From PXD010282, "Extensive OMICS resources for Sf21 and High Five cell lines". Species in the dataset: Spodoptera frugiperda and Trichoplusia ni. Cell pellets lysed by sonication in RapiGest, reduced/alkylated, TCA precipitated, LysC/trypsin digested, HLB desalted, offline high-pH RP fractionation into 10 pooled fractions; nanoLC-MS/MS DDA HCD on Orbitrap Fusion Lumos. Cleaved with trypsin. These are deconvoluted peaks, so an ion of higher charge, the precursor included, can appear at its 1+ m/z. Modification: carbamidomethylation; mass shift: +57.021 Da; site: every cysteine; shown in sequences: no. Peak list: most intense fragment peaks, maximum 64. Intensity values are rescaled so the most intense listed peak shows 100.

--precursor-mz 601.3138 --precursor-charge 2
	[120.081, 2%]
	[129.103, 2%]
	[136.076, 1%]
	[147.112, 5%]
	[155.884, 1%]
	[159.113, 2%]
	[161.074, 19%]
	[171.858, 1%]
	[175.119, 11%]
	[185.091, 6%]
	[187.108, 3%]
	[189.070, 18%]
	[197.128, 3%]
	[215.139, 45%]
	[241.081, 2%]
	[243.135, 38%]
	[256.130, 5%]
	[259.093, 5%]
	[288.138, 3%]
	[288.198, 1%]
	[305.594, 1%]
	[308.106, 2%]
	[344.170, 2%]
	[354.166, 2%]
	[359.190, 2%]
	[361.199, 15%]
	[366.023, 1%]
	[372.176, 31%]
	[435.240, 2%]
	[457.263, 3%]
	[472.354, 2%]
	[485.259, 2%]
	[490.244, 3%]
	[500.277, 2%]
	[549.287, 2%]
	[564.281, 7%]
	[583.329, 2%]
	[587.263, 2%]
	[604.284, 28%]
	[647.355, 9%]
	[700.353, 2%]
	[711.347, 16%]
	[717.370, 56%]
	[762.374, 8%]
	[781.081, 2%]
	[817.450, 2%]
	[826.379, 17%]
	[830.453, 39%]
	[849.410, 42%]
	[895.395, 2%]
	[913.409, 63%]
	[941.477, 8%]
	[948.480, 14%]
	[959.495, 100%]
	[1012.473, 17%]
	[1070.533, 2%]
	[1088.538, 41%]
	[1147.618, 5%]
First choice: IEEIINEWR
Assignment confidence: 99%
Modifications: none
Elemental formula: C54H84N14O17
Calculated monoisotopic mass: 1200.6139 Da
Intensity explained: 60%
From protein: Rab3 GTPase-activating protein catalytic subunit (LOC113493205, A0A7E5VF46)
Residues: 27-35
Taxon: Trichoplusia ni
Observed mass: 1200.613 Da
Peak labels:
ion	m/z
y1	175.119
a2	215.139
EE-H2O internal	241.081
b2	243.135
EE internal	259.093
y2-NH3	344.170
b3-H2O	354.166
y5++	359.190
y2	361.199
b3	372.176
a4	457.263
b4	485.259
y3	490.244
y4-NH3	587.263
y4	604.284
y5	717.370
y6	830.453
y7-H2O	941.477
y7	959.495
y8-H2O	1070.533
y8	1088.538